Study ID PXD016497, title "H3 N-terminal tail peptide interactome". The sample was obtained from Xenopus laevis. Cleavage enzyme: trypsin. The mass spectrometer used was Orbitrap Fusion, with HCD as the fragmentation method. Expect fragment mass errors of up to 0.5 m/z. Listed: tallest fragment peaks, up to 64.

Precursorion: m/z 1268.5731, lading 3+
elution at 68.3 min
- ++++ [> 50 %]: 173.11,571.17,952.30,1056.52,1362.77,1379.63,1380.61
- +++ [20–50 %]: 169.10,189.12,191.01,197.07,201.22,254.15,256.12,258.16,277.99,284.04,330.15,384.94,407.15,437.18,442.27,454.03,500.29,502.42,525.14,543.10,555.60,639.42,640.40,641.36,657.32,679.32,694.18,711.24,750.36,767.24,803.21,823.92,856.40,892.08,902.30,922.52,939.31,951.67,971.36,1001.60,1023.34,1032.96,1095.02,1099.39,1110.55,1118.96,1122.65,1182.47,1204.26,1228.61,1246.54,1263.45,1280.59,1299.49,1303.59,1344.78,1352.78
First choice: QEPVANGAGNGDAVVPTNEEAEKAEEASMETATVESTA
Assignment confidence: 0.90
Molecular formula: C154H247N43O67S; Precursor mass error: +0.3 ppm; Matched intensity: 24%; Measured neutral mass: 3802.697 Da; Residues the ladder does not order: Q1-E2, P3-V4, G7-A8, G9-D12, A13-V14, P16-V34, T37-A38
Ions assigned: b_15 1379.63; b_15+i 1380.61; b_14 1280.59; b_4 454.03; b_8 767.24; b_5 525.14; b_6 639.42; y_2 191.01; b_12 1110.55; y_4 407.15; b_2 258.16; y_3 277.99; b_8-17 750.36